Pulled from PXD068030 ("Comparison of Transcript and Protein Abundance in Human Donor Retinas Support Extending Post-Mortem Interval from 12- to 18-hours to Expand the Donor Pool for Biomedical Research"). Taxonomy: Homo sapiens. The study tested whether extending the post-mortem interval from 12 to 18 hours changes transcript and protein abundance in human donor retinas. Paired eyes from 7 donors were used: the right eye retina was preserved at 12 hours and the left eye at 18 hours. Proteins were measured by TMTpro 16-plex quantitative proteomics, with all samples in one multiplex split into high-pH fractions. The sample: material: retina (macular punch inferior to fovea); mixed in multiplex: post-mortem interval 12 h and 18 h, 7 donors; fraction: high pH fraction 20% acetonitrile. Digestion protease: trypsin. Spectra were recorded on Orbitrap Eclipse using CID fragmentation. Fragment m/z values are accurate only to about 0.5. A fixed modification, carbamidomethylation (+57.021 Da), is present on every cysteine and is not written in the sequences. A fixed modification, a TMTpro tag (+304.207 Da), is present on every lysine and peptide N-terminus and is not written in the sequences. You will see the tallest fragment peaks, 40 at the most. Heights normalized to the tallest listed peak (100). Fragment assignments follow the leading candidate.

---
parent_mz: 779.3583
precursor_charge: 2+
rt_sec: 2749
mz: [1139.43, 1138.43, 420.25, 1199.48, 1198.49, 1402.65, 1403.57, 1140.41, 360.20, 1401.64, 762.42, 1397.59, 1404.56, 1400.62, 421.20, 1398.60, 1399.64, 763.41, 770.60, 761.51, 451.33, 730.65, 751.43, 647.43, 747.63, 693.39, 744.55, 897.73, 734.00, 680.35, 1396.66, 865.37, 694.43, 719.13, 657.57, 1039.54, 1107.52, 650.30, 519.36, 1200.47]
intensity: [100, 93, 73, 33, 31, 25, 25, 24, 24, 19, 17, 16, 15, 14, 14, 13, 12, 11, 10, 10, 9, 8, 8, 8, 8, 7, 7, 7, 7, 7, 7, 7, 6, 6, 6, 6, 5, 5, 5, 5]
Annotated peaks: 1138.43 y9, 420.25 b1, 1198.49 b7, 360.20 y3, 421.20 b1 M+1, 770.60 p-H2O++, 680.35 b3
Peptide: DPYCGWDQGR (highly likely)
Matched intensity: 35%; Bonds covered: 3 of 9; Organism: Homo sapiens; Precursor neutral mass: 1556.702 Da